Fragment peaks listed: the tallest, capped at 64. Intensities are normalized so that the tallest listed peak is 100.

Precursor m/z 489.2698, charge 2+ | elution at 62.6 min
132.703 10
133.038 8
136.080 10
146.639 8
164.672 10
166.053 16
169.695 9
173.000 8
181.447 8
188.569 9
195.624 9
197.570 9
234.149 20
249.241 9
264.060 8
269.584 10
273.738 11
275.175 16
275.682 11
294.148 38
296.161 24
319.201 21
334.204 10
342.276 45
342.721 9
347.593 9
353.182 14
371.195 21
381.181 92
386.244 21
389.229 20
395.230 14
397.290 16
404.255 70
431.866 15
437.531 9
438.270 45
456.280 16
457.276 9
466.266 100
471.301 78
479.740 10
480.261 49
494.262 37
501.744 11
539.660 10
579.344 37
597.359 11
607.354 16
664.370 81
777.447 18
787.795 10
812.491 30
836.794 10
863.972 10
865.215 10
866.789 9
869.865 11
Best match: EAIGIISKM(+15.99) - high, 99%
Elemental formula: C42H76N10O14S
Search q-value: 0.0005
Protein match: Condensin complex subunit 1 (NCAPD2, Q15021)
Location: 636-644
Species: Homo sapiens
Measured neutral mass: 976.525 Da
Order not shown by the fragments: E1-A2
Fragment assignments: 166.053 (y1), 294.148 (y2), 296.161 (b3-18), 353.182 (b4-18), 371.195 (b4), 381.181 (y3), 389.229 (y7^2+), 466.266 (b5-18), 480.261 (precursor-18^2+), 494.262 (y4), 579.344 (b6-18), 597.359 (b6), 607.354 (y5), 664.370 (y6), 777.447 (y7), 812.491 (b8)

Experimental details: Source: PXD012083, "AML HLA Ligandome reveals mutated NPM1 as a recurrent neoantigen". Sample origin: Homo sapiens. Sample details: material: peripheral blood mononuclear cells; clinical group: acute myeloid leukemia; extract: HLA-bound peptides (immunoprecipitation). The peptides were measured without protease digestion. Fragmentation = CID.